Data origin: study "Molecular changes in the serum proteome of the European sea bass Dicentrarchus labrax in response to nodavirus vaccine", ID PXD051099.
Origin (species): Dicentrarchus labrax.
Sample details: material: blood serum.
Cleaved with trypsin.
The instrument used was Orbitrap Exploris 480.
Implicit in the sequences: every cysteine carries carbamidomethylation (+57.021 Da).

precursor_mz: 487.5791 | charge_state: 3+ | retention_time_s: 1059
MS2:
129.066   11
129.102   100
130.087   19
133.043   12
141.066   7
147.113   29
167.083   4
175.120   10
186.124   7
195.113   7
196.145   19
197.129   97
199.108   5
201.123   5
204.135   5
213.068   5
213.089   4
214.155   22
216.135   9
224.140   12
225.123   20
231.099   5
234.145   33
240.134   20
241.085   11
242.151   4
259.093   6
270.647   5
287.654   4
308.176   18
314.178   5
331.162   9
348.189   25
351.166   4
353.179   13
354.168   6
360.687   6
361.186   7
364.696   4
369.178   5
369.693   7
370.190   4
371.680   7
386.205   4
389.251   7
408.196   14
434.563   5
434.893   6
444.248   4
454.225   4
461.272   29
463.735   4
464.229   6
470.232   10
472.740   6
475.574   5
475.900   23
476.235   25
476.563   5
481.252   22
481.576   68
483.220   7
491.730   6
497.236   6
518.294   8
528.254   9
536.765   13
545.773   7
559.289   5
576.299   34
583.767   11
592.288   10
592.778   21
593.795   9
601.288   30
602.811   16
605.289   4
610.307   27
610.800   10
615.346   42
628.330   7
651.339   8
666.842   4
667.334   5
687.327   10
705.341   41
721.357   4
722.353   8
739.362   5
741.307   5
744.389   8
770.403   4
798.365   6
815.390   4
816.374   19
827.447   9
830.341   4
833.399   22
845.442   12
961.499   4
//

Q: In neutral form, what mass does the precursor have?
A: Take the m/z, subtract 1.00728, multiply what remains by 3, and you get 1459.715 Da.

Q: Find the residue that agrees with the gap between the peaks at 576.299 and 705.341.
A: The interval measures 129.042 and matches glutamate (E), residue mass 129.043.

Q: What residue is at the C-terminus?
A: Lysine [K].

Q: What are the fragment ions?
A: 129.102 -> y1-H2O+ | 130.087 -> y1-NH3+ | 147.113 -> y1+ | 214.155 -> a2+ | 216.135 -> y2-H2O+ | 224.140 -> b2-H2O+ | 225.123 -> b2-NH3+ | 231.099 -> int. EE-CO | 234.145 -> y2+ | 241.085 -> int. EE-H2O | 242.151 -> b2+ | 259.093 -> int. EE | 331.162 -> y3-NH3+ | 348.189 -> y3+ | 353.179 -> y6++ | 354.168 -> b3-NH3+ | 369.693 -> b6-H2O++ | 370.190 -> b6-NH3++ | 386.205 -> int. EKQ | 408.196 -> y7-H2O++ | 444.248 -> y4-NH3+ | 461.272 -> y4+ | 472.740 -> y8-NH3++ | 481.252 -> y8++ | 481.576 -> p-H2O+++ | 491.730 -> b8-H2O++ | 536.765 -> y9-H2O++ | 545.773 -> y9++ | 576.299 -> y5+ | 601.288 -> y10-H2O++ | 605.289 -> b10-H2O++ | 628.330 -> b5+ | 666.842 -> y11++ | 687.327 -> y6-H2O+ | 705.341 -> y6+ | 739.362 -> b6-NH3+ | 815.390 -> y7-H2O+ | 816.374 -> y7-NH3+ | 833.399 -> y7+ | 961.499 -> y8+

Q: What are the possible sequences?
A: QLEEKQEDLNSK
Confidence: 99%